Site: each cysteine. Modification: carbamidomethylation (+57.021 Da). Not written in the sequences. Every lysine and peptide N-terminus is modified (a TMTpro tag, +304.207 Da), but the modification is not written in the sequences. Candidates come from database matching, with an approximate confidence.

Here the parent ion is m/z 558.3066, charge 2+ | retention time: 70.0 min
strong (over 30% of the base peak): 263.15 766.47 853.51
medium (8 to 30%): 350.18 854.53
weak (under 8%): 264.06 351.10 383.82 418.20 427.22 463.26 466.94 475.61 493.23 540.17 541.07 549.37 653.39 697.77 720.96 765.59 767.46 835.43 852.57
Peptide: GQYISPF
Probability: 95%
Modified residues: only the fixed ones; Calculated mass: 1114.5984 Da; Precursor mass error: +0.3 ppm; Explained intensity: 89%; Cleavages seen: 3 of 6; Protein's organism: Homo sapiens; Peptide ends: one end was not made by the enzyme; Residues whose order the peaks leave open: G1-Y3, P6-F7
Peak annotations: 263.15 is y2 | 350.18 is y3 | 351.10 is y3 M+1 | 549.37 is precursor-H2O²⁺ | 653.39 is b3 | 766.47 is b4 | 767.46 is b4 M+1 | 835.43 is b5-H2O | 853.51 is b5 | 854.53 is b5 M+1

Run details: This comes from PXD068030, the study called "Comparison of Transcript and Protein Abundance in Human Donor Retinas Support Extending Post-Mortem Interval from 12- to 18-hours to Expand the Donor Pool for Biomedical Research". Species of origin: Homo sapiens. Recorded for this sample: material: retina (macular punch inferior to fovea); mixed in multiplex: post-mortem interval 12 h and 18 h, 7 donors; fraction: high pH fraction 24% acetonitrile. Digestion enzyme: trypsin. Precursors were fragmented using CID; instrument: Orbitrap Eclipse. Fragment m/z values are accurate only to about 0.5.